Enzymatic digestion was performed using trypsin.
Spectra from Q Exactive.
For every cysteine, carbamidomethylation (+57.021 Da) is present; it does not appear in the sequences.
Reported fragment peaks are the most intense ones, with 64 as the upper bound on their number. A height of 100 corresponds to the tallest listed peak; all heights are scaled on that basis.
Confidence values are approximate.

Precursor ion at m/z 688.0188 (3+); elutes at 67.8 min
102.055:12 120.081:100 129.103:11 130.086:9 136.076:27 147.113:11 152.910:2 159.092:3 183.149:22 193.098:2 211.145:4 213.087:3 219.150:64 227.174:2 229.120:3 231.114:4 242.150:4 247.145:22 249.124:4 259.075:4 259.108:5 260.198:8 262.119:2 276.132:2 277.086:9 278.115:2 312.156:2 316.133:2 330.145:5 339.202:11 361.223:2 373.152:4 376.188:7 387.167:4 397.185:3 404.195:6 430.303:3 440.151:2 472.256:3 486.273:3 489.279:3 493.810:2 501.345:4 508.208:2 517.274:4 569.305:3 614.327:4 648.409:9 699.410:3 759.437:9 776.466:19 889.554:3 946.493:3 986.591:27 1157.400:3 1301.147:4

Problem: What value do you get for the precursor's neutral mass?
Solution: 2061.035 Da, i.e. (m/z − 1.00728) × 3.

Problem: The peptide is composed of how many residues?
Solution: A total of 18 residues.

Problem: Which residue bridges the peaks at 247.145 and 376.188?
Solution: Gap of 129.043 observed, consistent with residue mass 129.043 for glutamate (E).

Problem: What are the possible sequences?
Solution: FVEFGGYEM(+15.99)PIQFAGIIK, probability 0.99

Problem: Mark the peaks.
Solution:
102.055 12 immonium E
120.081 100 immonium F
129.103 11 y1-H2O
130.086 9 y1-NH3
136.076 27 immonium Y
147.113 11 y1
152.910 2 ?
159.092 3 ?
183.149 22 int. PI-CO
193.098 2 ?
211.145 4 int. PI
213.087 3 ?
219.150 64 a2
227.174 2 int. II
229.120 3 int. VE
231.114 4 ?
242.150 4 int. IQ
247.145 22 b2
249.124 4 ?
259.075 4 int. EM(+15.99)-H2O
259.108 5 ?
260.198 8 y2
262.119 2 int. FGG
276.132 2 int. QF
277.086 9 int. EM(+15.99)
278.115 2 int. GGY
312.156 2 ?
316.133 2 ?
330.145 5 ?
339.202 11 int. PIQ
361.223 2 ?
373.152 4 ?
376.188 7 b3
387.167 4 ?
397.185 3 ?
404.195 6 int. QFAG
430.303 3 y4
440.151 2 int. YEM(+15.99)
472.256 3 ?
486.273 3 int. PIQF
489.279 3 ?
493.810 2 y9^2+
501.345 4 y5
508.208 2 ?
517.274 4 ?
569.305 3 ?
614.327 4 int. PIQFAG
648.409 9 y6
699.410 3 ?
759.437 9 y7-NH3
776.466 19 y7
889.554 3 y8
946.493 3 ?
986.591 27 ?
1157.400 3 ?
1301.147 4 ?

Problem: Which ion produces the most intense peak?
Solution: For m/z 120.081, the assignment is immonium F: the immonium ion of phenylalanine.

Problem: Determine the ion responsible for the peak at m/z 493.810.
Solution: At m/z 493.810: y9^2+, corresponding to the last 9 residues (PIQFAGIIK), charge 2+.

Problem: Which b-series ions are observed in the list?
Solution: b2 and b3.